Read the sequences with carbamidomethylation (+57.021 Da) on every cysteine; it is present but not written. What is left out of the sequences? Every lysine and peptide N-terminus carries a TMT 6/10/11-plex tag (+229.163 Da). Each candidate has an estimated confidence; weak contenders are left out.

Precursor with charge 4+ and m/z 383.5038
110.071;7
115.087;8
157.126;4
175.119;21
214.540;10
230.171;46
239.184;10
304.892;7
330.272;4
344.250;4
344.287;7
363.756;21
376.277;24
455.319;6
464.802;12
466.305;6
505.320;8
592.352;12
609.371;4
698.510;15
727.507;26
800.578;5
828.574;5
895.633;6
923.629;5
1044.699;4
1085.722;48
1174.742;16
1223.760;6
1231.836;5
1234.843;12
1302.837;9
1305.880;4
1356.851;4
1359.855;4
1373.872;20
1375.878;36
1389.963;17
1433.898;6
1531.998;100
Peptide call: RKPVSEK
Probability: 90%
Alternatives: none close
Modified residues: only the fixed ones
Share of listed intensity explained: 19%
Cleavages seen: 3 of 6
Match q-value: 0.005
Protein: Disks large homolog 1 (DLG1, Q12959)
Measured neutral mass: 1529.986 Da
Peak assignments: y1+ 376.277, y2+ 505.320, y3+ 592.352, b2-NH3++ 363.756, whole tag 230.171

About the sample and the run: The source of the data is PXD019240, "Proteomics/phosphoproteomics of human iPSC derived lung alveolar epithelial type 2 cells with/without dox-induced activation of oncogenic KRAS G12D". Sample source (organism): Homo sapiens. Sample conditions: strain: iPSC line with NKX2-1 GFP and SFTPC tdTomato reporters; material: iPSC-derived alveolar epithelial type 2 cells; genotype: doxycycline-inducible KRAS G12D in AAVS1; extract: whole proteome; tmt mix: doxycycline vs vehicle. Enzymatic digestion was performed using trypsin. For these measurements the instrument was Q Exactive HF-X. Fragment peaks have been charge-reduced to 1+ wherever their charge could be determined.